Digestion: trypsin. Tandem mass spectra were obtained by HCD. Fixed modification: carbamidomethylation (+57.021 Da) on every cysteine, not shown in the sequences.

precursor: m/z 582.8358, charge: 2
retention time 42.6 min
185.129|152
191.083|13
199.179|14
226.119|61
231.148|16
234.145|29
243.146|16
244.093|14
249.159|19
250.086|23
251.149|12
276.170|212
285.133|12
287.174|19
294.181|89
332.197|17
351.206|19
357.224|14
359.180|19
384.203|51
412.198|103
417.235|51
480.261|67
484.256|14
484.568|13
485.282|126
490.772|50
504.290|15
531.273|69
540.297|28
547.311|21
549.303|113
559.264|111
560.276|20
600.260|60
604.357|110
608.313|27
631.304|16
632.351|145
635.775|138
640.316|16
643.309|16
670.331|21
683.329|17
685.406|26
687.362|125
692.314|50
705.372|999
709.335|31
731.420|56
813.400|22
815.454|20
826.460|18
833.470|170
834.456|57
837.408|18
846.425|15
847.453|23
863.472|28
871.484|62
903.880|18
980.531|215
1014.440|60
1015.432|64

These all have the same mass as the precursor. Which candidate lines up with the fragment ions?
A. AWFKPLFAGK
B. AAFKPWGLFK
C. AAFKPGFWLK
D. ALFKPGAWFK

D fits best. Series b and y, matched ions: 1 for A, 3 for B, 1 for C and 13 for D.

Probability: 99%
Fragment matches: {"185.129": "b2", "226.119": "PGA internal", "276.170": "y2-H2O", "294.181": "y2", "332.197": "b3", "412.198": "PGAW internal", "417.235": "y7++", "480.261": "y3", "490.772": "y8++", "547.311": "y9++", "559.264": "PGAWF internal", "608.313": "y5", "685.406": "b7", "705.372": "y6", "833.470": "y7", "871.484": "b8", "980.531": "y8"}